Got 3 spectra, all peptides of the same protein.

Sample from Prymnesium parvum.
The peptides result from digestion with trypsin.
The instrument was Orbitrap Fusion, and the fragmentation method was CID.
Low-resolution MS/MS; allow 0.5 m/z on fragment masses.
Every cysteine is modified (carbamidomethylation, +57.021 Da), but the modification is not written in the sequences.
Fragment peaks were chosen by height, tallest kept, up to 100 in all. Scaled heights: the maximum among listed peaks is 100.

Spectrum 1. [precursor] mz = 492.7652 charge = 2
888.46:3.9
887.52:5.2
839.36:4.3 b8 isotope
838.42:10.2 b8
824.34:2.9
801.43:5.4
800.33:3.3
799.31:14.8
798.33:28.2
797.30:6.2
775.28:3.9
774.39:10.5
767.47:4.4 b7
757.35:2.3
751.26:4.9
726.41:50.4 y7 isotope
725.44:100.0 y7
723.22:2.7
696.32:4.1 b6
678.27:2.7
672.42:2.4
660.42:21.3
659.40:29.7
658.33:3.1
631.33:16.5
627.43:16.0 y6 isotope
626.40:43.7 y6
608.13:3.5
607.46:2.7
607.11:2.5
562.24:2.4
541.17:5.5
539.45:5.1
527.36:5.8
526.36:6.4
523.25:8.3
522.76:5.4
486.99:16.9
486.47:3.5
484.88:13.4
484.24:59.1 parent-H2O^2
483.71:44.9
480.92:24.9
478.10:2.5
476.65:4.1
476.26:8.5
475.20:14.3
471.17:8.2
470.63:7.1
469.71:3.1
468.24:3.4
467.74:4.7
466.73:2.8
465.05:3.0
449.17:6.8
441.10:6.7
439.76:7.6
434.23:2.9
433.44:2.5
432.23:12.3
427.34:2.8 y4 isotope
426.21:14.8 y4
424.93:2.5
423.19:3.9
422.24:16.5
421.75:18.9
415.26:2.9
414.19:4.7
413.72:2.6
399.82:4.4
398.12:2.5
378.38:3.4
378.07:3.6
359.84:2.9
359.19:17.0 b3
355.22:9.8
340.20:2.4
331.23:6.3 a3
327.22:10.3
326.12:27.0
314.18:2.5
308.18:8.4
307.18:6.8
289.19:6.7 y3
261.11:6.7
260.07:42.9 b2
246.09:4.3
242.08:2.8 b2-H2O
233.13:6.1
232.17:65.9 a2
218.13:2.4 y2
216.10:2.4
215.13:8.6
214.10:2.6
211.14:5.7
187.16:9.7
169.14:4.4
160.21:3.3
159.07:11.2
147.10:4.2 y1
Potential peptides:
- CVVSLHAAK	0.99

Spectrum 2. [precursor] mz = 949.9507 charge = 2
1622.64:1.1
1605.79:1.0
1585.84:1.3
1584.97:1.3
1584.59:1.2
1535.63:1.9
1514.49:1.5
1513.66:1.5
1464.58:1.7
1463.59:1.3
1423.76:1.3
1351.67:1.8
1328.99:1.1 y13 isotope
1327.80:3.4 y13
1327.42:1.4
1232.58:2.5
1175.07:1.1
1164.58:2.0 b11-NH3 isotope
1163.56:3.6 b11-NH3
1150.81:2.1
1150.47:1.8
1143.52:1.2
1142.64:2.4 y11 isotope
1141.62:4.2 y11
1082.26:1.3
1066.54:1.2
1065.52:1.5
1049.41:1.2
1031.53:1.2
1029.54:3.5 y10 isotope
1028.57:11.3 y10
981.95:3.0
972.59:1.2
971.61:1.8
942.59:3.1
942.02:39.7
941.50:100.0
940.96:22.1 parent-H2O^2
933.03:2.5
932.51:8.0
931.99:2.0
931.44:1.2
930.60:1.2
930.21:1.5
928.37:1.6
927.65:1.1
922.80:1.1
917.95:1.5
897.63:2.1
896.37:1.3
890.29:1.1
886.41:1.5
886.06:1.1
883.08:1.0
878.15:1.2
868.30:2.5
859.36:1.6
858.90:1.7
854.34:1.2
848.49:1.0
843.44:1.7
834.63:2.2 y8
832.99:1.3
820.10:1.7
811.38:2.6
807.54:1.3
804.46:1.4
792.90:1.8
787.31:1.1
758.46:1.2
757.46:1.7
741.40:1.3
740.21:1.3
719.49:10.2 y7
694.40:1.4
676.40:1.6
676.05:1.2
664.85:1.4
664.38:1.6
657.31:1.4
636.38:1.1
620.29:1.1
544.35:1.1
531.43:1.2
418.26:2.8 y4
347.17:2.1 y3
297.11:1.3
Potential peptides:
- QWAGEGELGHDGMIASLK	0.99

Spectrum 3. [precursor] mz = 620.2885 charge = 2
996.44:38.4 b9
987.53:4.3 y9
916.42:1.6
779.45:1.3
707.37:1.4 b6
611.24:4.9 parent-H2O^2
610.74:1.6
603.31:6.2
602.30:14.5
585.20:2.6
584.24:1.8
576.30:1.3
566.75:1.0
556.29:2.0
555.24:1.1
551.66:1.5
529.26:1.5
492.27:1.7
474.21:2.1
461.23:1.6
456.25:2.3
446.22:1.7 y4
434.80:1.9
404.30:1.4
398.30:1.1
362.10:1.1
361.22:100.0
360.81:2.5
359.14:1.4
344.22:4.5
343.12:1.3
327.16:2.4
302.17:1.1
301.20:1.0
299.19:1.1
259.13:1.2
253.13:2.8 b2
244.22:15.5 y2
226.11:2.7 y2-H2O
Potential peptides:
- HDAHFVSSDPK	0.99

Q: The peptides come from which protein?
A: Coronin (AB1Y20_001373, A0AB34KBU8).

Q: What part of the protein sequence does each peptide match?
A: QWAGEGELGHDGMIASLK (147-164), CVVSLHAAK (238-246), HDAHFVSSDPK (332-342).

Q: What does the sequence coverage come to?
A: 10% of the sequence (38 out of 384 residues).